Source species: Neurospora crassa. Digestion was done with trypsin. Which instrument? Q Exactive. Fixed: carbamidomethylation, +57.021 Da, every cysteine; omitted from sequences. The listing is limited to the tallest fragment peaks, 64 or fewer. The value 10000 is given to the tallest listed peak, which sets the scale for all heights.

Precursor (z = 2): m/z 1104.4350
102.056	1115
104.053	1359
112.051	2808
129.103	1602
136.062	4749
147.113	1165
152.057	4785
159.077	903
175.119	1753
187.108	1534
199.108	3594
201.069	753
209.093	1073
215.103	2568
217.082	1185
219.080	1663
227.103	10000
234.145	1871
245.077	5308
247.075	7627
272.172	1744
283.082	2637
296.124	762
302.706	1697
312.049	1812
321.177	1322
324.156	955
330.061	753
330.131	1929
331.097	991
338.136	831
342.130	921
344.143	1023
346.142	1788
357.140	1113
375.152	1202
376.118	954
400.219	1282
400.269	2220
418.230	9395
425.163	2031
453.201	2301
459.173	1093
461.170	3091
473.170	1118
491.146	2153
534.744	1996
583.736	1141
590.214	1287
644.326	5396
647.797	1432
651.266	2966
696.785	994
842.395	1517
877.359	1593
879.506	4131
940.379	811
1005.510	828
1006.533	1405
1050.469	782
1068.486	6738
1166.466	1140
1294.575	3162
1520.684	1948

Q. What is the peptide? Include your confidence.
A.
* MDVDEPEPEPES[Phospho]EPEPSSK, probability 99%

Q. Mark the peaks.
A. y1 at 147.113; y2 at 234.145; y3 at 321.177; y4 at 418.230; y6 at 644.326; y10 at 1166.466; y10 2+ at 583.736; y12 2+ at 696.785; b2 at 247.075; b3 at 346.142; b4 at 461.170; b5 at 590.214; y1-H2O at 129.103; y4-H2O at 400.219; y8-H3PO4 at 842.395; y10-H3PO4 at 1068.486; y10-H3PO4 2+ at 534.744; y12-H3PO4 at 1294.575; y12-H3PO4 2+ at 647.797; y14-H3PO4 at 1520.684; a2 at 219.080; internal DV-CO at 187.108; internal EP-CO at 199.108; internal EP-H2O at 209.093; internal DV at 215.103; internal DE-CO at 217.082; internal EP at 227.103; internal DE at 245.077; internal PEP at 324.156; internal DVD at 330.131; internal DEP at 342.130; internal VDE at 344.143; internal EPEP at 453.201; internal DVDE at 459.173; Imm-E at 102.056; Imm-M at 104.053